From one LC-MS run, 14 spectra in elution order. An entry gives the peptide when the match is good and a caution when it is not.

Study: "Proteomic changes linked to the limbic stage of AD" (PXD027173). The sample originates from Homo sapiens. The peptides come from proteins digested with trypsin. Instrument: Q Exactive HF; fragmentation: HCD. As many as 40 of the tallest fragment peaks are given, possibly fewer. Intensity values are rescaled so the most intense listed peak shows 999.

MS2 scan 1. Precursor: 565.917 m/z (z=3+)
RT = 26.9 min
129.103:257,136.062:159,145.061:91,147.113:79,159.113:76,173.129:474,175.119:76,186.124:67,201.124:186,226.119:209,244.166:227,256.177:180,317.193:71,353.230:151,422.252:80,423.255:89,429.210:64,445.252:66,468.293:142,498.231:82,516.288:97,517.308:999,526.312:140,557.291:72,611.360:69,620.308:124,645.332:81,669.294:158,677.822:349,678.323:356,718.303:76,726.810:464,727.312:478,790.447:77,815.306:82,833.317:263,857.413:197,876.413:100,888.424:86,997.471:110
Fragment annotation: 145.061 is b2 | 175.119 is y1 | 226.119 is b3-H2O | 317.193 is y3 | 429.210 is y8 2+ | 445.252 is y4 | 516.288 is y5 | 620.308 is y13-H3PO4 2+ | 645.332 is y6 | 669.294 is y13 2+ | 677.822 is y14-H3PO4 2+ | 678.323 is y14-H3PO4 2+ isotope | 718.303 is y14-NH3 2+ | 726.810 is y14 2+ | 727.312 is y14 2+ isotope | 857.413 is y8 | 997.471 is y10-H3PO4
Peptide: GSVN(deam)GGKAS(ph)PDEAQAAR, 90%
Calculated monoisotopic mass: 1694.7261 Da; Bond coverage: 9 of 16; From protein: Disks large-associated protein 1 (DLGAP1, O14490); Precursor neutral mass: 1694.729 Da

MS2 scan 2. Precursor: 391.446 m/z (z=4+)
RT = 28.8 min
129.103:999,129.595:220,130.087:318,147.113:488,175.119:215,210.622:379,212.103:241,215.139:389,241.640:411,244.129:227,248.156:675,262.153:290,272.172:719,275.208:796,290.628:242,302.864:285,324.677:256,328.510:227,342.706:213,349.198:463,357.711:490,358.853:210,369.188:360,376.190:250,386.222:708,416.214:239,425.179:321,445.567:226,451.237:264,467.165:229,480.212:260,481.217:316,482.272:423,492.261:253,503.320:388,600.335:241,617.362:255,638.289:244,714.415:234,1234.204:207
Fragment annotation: 129.103 is y1-H2O | 129.595 is y2-NH3 2+ | 130.087 is y1-NH3 | 147.113 is y1 | 212.103 is PN internal | 215.139 is a2 | 241.640 is b4-H3PO4 2+ | 244.129 is DK internal | 275.208 is y2 | 290.628 is b4 2+ | 328.510 is y9 3+ | 349.198 is y6-NH3 2+ | 357.711 is y6 2+ | 376.190 is b7-H3PO4 2+ | 386.222 is y7 2+ | 425.179 is b7 2+ | 467.165 is ERT(ph) internal | 482.272 is b4-H3PO4 | 492.261 is y9 2+ | 503.320 is y4 | 600.335 is y5-NH3 | 617.362 is y5 | 714.415 is y6
Peptide: LERT(ph)PN(deam)GPNIDKK, 90%
Calculated monoisotopic mass: 1561.7501 Da; Bond coverage: 7 of 12; From protein: Heat shock protein 105 kDa (HSPH1, Q92598); Precursor neutral mass: 1561.755 Da

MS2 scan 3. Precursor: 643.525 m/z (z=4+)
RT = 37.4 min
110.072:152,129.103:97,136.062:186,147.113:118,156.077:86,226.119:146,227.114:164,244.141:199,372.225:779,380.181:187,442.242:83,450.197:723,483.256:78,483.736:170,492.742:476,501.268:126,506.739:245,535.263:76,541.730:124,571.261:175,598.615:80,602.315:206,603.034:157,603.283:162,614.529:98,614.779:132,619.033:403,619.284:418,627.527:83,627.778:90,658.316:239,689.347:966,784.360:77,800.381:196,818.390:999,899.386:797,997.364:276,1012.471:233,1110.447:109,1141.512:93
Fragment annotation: none made
Peptide: no confident match
Precursor neutral mass: 2570.071 Da

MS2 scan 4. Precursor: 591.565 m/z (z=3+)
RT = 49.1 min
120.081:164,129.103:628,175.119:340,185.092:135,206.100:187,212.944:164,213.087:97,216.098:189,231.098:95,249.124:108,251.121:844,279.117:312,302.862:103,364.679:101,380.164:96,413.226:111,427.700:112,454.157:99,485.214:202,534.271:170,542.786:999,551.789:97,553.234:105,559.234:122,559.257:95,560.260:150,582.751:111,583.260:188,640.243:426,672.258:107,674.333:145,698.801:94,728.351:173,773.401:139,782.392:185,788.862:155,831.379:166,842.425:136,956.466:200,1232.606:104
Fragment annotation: 120.081 is imm F | 175.119 is y1 | 251.121 is a2 | 279.117 is b2 | 364.679 is y6 2+ | 380.164 is b3 | 413.226 is y3 | 427.700 is y8-H3PO4 2+ | 485.214 is y9-H3PO4 2+ | 560.260 is y4 | 640.243 is y11 2+ | 698.801 is y13-H3PO4 2+ | 728.351 is y6
Peptide: MFTNPDN(deam)GS(ph)PAM(ox)THR, 90%
Calculated monoisotopic mass: 1771.6695 Da; Bond coverage: 7 of 14; From protein: Electrogenic sodium bicarbonate cotransporter 1 (SLC4A4, Q9Y6R1); Precursor neutral mass: 1771.673 Da

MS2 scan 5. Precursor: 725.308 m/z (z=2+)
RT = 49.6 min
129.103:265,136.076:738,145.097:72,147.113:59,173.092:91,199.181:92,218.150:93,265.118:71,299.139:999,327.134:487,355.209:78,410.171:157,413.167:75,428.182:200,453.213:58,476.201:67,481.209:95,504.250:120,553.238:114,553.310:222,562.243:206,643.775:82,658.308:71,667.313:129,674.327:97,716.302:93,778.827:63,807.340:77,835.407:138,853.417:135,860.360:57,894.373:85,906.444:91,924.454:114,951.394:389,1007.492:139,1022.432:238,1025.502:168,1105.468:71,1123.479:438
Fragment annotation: 129.103 is y1-H2O | 136.076 is imm Y | 145.097 is TA-CO internal | 147.113 is y1 | 173.092 is TA internal | 218.150 is y2 | 265.118 is YT internal | 299.139 is a2 | 327.134 is b2 | 355.209 is y3 | 410.171 is b3-H2O | 428.182 is b3 | 476.201 is y9 2+ | 481.209 is b4-H2O | 553.238 is y11-H2O 2+ | 553.310 is y5 | 562.243 is y11 2+ | 643.775 is y12 2+ | 716.302 is precursor-H2O 2+ | 807.340 is y7 | 853.417 is y9-H3PO4 | 894.373 is y8 | 924.454 is y10-H3PO4 | 951.394 is y9 | 1022.432 is y10 | 1025.502 is y11-H3PO4 | 1105.468 is y11-H2O | 1123.479 is y11
Peptide: YYTAGSSS(ph)PTHAK, 75%; YYTAGSS(ph)SPTHAK, 20%
Localization is not certain.
From protein: Claudin-11 (CLDN11, O75508); Precursor neutral mass: 1448.601 Da

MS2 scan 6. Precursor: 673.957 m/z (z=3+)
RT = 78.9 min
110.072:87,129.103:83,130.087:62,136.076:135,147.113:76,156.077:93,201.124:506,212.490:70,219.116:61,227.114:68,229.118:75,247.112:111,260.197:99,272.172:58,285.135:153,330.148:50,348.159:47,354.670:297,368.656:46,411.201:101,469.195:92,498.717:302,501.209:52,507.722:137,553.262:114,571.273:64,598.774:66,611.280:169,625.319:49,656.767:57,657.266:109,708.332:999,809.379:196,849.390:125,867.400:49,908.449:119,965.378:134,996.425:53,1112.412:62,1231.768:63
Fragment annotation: 110.072 is imm H | 156.077 is y1 | 201.124 is VT internal | 219.116 is M(ox)V-CO internal | 227.114 is y2 | 247.112 is M(ox)V internal | 285.135 is b2 | 330.148 is M(ox)VT-H2O internal | 348.159 is M(ox)VT internal | 354.670 is y7 2+ | 501.209 is b4 | 507.722 is b9-H3PO4 2+ | 553.262 is PPSAEA internal | 611.280 is y6 | 656.767 is b11 2+ | 657.266 is b6-H3PO4 | 708.332 is y7 | 809.379 is y8 | 867.400 is b8-H3PO4 | 908.449 is y9 | 965.378 is b8 | 1112.412 is b9
Peptide: FHDTSS(ph)PLM(ox)VTPPSAEAH, 75%; FHDTS(ph)SPLM(ox)VTPPSAEAH, 25%
Localization is not certain.
From protein: Epidermal growth factor receptor substrate 15-like 1 (EPS15L1, Q9UBC2); Precursor neutral mass: 2018.849 Da

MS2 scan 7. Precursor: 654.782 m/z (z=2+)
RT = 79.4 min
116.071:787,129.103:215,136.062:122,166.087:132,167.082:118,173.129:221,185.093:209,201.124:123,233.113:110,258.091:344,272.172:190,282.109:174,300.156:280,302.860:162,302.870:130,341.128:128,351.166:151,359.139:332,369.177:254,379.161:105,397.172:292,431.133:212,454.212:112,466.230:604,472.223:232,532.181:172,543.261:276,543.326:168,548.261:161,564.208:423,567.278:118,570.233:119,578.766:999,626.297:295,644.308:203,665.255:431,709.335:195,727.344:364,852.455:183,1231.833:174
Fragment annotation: 116.071 is y1 | 185.093 is y2-H2O | 258.091 is b2 | 300.156 is y3 | 341.128 is b3-H2O | 359.139 is b3 | 369.177 is y4-H3PO4 | 454.212 is b4-H2O | 466.230 is y5-H3PO4 | 472.223 is b4 | 543.261 is b5 | 564.208 is y5 | 567.278 is y6-H3PO4 | 626.297 is b6-H2O | 644.308 is b6 | 665.255 is y6 | 727.344 is b7-H2O | 852.455 is y9-H3PO4
Peptide: PC(cam)TLATTPS(ph)PSP, 55%; PC(cam)TLATTPSPS(ph)P, 30%; PC(cam)TLATT(ph)PSPSP, 15%
Localization is not certain.
From protein: Copine-6 (CPNE6, O95741); Precursor neutral mass: 1307.549 Da

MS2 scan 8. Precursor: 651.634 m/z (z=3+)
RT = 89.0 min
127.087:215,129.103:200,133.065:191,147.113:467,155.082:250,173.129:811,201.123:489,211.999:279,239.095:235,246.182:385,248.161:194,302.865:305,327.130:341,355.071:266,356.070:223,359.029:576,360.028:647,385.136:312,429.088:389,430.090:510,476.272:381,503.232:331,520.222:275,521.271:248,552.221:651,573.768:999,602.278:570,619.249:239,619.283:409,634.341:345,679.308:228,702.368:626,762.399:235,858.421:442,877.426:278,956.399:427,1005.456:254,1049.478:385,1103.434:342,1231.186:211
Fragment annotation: 129.103 is y1-H2O | 147.113 is y1 | 246.182 is y2 | 327.130 is GPGN(deam) internal | 385.136 is PGN(deam)D internal | 476.272 is y4 | 573.768 is y11 2+ | 602.278 is y12 2+ | 619.249 is b6-H2O | 634.341 is y6 | 762.399 is y7 | 877.426 is y8 | 1049.478 is y10
Peptide: T(ph)GSPLTIGPGN(deam)DQSATEVK, 90%
Calculated monoisotopic mass: 1951.8776 Da; Bond coverage: 9 of 18; From protein: SH3-containing GRB2-like protein 3-interacting protein 1 (SGIP1, Q9BQI5); Precursor neutral mass: 1951.880 Da

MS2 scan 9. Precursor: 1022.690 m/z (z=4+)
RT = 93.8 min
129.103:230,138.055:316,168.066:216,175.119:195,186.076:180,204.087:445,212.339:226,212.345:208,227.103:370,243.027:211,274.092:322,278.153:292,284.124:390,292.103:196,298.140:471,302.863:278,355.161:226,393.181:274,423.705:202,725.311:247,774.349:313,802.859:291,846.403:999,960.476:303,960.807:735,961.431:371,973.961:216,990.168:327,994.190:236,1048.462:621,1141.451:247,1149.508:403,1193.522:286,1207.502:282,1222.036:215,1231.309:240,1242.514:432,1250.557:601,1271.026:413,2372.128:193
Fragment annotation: 129.103 is y1-H2O | 227.103 is b2 | 278.153 is y2 | 284.124 is GPE internal | 298.140 is b3 | 355.161 is AGPE internal | 393.181 is y3 | 423.705 is y7 2+ | 774.349 is y14 2+ | 802.859 is y15 2+ | 846.403 is y7 | 961.431 is y8 | 1048.462 is y9 | 1149.508 is y10 | 1250.557 is y11
Peptide: EPAPPN(deam)GS(ph)AAEPPTEAASREENQAGPEATTSDPQDLDMK as its M+1 isotope, 70%; EPAPPNGS(ph)AAEPPTEAASREEN(deam)QAGPEATTSDPQDLDMK as its M+1 isotope, 15%; something else, 15%
From protein: Paralemmin-1 (PALM, O75781); Precursor neutral mass: 4086.731 Da (M+1 peak)

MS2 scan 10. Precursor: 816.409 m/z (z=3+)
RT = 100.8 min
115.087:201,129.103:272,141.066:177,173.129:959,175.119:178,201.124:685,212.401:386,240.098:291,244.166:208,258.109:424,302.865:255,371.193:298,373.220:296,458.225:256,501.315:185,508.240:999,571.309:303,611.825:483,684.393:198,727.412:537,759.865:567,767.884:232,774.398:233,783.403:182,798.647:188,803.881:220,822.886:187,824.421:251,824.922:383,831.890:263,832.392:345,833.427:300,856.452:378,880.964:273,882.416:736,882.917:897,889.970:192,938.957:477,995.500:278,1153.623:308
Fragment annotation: 173.129 is a2 | 175.119 is y1 | 201.124 is b2 | 240.098 is EQ-H2O internal | 258.109 is EQ internal | 371.193 is EQL internal | 373.220 is y3 | 458.225 is b4 | 501.315 is y4 | 571.309 is b5 | 611.825 is y11-H3PO4 2+ | 684.393 is b6 | 727.412 is y6 | 759.865 is y13 2+ | 822.886 is y15-H2O 2+ | 831.890 is y15 2+ | 832.392 is y15 2+ isotope | 833.427 is y16-H3PO4 2+ | 856.452 is y7 | 882.416 is y16 2+ | 882.917 is y16 2+ isotope | 889.970 is y17-H3PO4 2+ | 938.957 is y17 2+ | 995.500 is y18 2+ | 1153.623 is y10
Peptide: TVEQLLTGSPTS(ph)PTVEPEKPTR, 95%
Calculated monoisotopic mass: 2446.1993 Da; Bond coverage: 12 of 21; From protein: (E3-independent) E2 ubiquitin-conjugating enzyme (UBE2O, Q9C0C9); Precursor neutral mass: 2446.205 Da

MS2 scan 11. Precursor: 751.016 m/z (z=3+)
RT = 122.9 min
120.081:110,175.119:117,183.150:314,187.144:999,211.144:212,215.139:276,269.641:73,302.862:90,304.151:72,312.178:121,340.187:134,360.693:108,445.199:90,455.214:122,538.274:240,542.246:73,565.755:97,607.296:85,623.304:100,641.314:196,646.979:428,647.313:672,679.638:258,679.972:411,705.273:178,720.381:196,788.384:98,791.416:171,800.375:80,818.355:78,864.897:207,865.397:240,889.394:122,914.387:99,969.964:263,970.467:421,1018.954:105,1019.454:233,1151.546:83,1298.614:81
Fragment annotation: 120.081 is imm F | 175.119 is y1 | 183.150 is LP-CO internal | 187.144 is a2 | 211.144 is LP internal | 215.139 is b2 | 269.641 is y4 2+ | 304.151 is y5-H3PO4 2+ | 312.178 is y2 | 340.187 is PLE internal | 360.693 is y6-H3PO4 2+ | 445.199 is y7 2+ | 455.214 is PLED internal | 538.274 is y4 | 542.246 is PLEDS internal | 607.296 is y5-H3PO4 | 641.314 is PLEDSV internal | 679.638 is y18 3+ | 679.972 is y18 3+ isotope | 705.273 is y5 | 720.381 is y6-H3PO4 | 791.416 is y7-H3PO4 | 800.375 is y15-H3PO4 2+ | 818.355 is y6 | 864.897 is y16-H3PO4 2+ | 865.397 is y16-H3PO4 2+ isotope | 889.394 is y7 | 969.964 is y18-H3PO4 2+ | 970.467 is y18-H3PO4 2+ isotope | 1018.954 is y18 2+ | 1019.454 is y18 2+ isotope | 1151.546 is y11-H3PO4 | 1298.614 is y12-H3PO4
Peptide: TLPLEDSVFSDSAAIS(ph)PEHR, 99%
Calculated monoisotopic mass: 2250.0206 Da; Bond coverage: 7 of 19; From protein: Connector enhancer of kinase suppressor of ras 2 (CNKSR2, Q8WXI2); Precursor neutral mass: 2250.026 Da

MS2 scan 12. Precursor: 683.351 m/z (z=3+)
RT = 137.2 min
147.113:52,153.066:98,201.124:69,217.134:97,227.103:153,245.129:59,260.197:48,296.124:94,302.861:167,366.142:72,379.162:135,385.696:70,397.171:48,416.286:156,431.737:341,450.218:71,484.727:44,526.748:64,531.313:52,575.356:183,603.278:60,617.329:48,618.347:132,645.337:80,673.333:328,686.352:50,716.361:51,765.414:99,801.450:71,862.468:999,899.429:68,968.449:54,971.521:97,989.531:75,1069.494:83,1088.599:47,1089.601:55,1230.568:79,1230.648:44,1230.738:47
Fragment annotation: 147.113 is y1 | 201.124 is TV internal | 217.134 is PF-CO internal | 227.103 is PE internal | 245.129 is PF internal | 260.197 is y2 | 366.142 is b3 | 416.286 is y4 | 431.737 is y8 2+ | 531.313 is y5 | 575.356 is b6-H3PO4 | 603.278 is PFSN(deam)GV internal | 618.347 is y6 | 645.337 is a6 | 673.333 is b6 | 765.414 is y7 | 801.450 is b8-H3PO4 | 862.468 is y8 | 899.429 is b8 | 968.449 is b9-H2O | 989.531 is b10-H3PO4 | 1069.494 is b10-H2O | 1088.599 is b11-H3PO4 | 1089.601 is b11-H3PO4 isotope
Peptide: AIT(ph)PPLPESTVPFSN(deam)GVLK, 90%
Calculated monoisotopic mass: 2047.0279 Da; Bond coverage: 10 of 18; From protein: A-kinase anchor protein 1, mitochondrial (AKAP1, Q92667); Precursor neutral mass: 2047.031 Da

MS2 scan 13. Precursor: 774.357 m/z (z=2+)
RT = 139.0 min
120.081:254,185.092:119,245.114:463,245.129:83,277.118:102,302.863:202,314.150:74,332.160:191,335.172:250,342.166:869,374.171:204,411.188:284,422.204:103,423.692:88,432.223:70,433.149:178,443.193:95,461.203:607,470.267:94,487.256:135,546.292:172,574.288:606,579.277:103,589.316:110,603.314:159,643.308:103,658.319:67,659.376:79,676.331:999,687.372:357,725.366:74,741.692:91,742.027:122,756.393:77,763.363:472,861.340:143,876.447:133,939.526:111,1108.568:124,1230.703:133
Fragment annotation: 120.081 is imm F | 185.092 is b2 | 245.114 is y2 | 245.129 is PF internal | 277.118 is FE internal | 314.150 is b3-H2O | 332.160 is b3 | 342.166 is y3 | 374.171 is PFE internal | 411.188 is y4-H3PO4 | 433.149 is PPAS(ph) internal | 443.193 is b4-H2O | 461.203 is b4 | 487.256 is PFEI internal | 546.292 is a5 | 574.288 is b5 | 579.277 is y6-H3PO4 | 659.376 is a6 | 676.331 is y7-H3PO4 | 687.372 is b6 | 725.366 is precursor-H3PO4 2+ | 756.393 is b7-H2O | 763.363 is y8-H3PO4 | 861.340 is y8 | 876.447 is y9-H3PO4 | 1108.568 is b11-H3PO4
Peptide: SPFEIISPPAS(ph)PPE, 98%
Calculated monoisotopic mass: 1546.6956 Da; Bond coverage: 7 of 13; From protein: Microtubule-associated protein 1A (MAP1A, P78559); Precursor neutral mass: 1546.699 Da

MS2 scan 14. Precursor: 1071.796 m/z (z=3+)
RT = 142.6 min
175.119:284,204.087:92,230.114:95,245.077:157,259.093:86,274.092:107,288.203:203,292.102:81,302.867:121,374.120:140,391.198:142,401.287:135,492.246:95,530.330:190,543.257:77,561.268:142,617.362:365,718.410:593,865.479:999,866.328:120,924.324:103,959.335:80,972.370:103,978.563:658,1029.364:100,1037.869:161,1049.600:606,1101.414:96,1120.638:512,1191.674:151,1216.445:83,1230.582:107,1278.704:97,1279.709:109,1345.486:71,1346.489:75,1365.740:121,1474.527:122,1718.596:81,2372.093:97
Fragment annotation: 175.119 is y1 | 230.114 is QT internal | 245.077 is DE internal | 259.093 is EE internal | 288.203 is y2 | 374.120 is EDE internal | 391.198 is b3 | 401.287 is y3 | 492.246 is b4 | 530.330 is y4 | 561.268 is b5-H3PO4 | 617.362 is y5 | 718.410 is y6 | 865.479 is y7 | 972.370 is b8 | 978.563 is y8 | 1049.600 is y9 | 1101.414 is b9 | 1120.638 is y10 | 1191.674 is y11 | 1216.445 is b10 | 1278.704 is y12 | 1279.709 is y12 isotope | 1345.486 is b11 | 1346.489 is b11 isotope | 1365.740 is y13 | 1474.527 is b12 | 1718.596 is b14
Peptide: VYQTS(ph)PTDEDEEDEESSAAALFTSELLR as its M+1 isotope, 90%; VYQTSPT(ph)DEDEEDEESSAAALFTSELLR as its M+1 isotope, 5%
Localization is not certain.
Calculated monoisotopic mass: 3211.3606 Da; Bond coverage: 21 of 27; From protein: TRAF2 and NCK-interacting protein kinase (TNIK, Q9UKE5); Precursor neutral mass: 3212.366 Da (M+1 peak)